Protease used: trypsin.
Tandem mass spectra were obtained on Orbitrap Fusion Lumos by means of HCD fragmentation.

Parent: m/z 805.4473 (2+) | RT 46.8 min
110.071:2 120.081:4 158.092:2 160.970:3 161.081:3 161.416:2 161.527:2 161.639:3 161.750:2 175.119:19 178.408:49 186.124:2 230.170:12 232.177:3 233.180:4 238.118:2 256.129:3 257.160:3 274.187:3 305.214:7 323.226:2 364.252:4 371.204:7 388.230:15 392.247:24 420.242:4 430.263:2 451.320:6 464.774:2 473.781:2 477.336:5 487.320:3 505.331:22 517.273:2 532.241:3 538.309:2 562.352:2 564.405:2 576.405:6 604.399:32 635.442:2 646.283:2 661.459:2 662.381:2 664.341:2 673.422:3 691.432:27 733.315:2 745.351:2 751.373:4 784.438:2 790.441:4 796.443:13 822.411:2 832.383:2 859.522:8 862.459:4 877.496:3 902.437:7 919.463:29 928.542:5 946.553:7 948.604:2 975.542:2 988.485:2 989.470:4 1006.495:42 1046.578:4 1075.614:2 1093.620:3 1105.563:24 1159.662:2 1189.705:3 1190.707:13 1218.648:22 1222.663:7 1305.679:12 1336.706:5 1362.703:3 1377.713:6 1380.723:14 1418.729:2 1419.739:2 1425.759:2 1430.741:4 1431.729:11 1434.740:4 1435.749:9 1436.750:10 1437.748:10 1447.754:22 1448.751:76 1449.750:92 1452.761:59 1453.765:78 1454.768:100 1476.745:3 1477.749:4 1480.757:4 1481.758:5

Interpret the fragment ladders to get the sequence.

The uncharged mass of the precursor at m/z 805.4473 (2+) is 1608.880 Da.

y-ion series, C-terminus onward, starting at 19.018 (water plus a proton):
y1 175.119: +156.101 = R
y2 274.187: +99.068 = V
y3 388.230: +114.043 = N
y4 517.273: +129.043 = E
y5 664.341: +147.068 = F
y6 751.373: +87.032 = S
y7 822.411: +71.038 = A
y8 919.463: +97.052 = P
y9 1006.495: +87.032 = S
y10 1105.563: +99.068 = V
y11 1218.648: +113.085 = L/I
MH+ - last y ion: 391.24 = S with the terminal +304.21

From a start of one proton (1.007), the b ions read from the N-terminal end:
b1 392.247: +391.240 = S with the terminal +304.21
b2 505.331: +113.084 = L/I
b3 604.399: +99.068 = V
b4 691.432: +87.033 = S
b6 859.522: +168.090 = maybe A + P; order not shown
b7 946.553: +87.031 = S
b8 1093.620: +147.067 = F
b9 1222.663: +129.043 = E
b10 1336.706: +114.043 = N
The gap from the last b ion to the whole peptide (MH+, less water) is 255.17, which corresponds to maybe R + V; order not shown

Sequence matched: (tmtpro)-SLVSPASFENVR (theoretical mass 1608.880 Da). Note that the steps do not separate L from I.

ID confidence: 99%
Explained peaks: y1 +R at 175.119, y2 +V at 274.187, y3 +N at 388.230, y4 +E at 517.273, y5 +F at 664.341, y6 +S at 751.373, y7 +A at 822.411, y8 +P at 919.463, y9 +S at 1006.495, y10 +V at 1105.563, y11 +L at 1218.648, b1 +(tmtpro)-S at 392.247, b2 +L at 505.331, b3 +V at 604.399, b4 +S at 691.432, b6 +PA at 859.522, b7 +S at 946.553, b8 +F at 1093.620, b9 +E at 1222.663, b10 +N at 1336.706, y1-NH3 at 158.092, y2-NH3 at 257.160, y3-NH3 at 371.204, y8-NH3 at 902.437, y9-H2O at 988.485, y9-NH3 at 989.470, b2-H2O at 487.320, b4-H2O at 673.422, b7-H2O at 928.542, b8-H2O at 1075.614, a1 at 364.252, a2 at 477.336, a3 at 576.405, parent-H2O(2+) at 796.443, int(SPA-H2O) at 238.118, int(SPA) at 256.129, int(PASFE) at 532.241, int(PASFEN) at 646.283, Imm-F at 120.081, whole tag at 305.214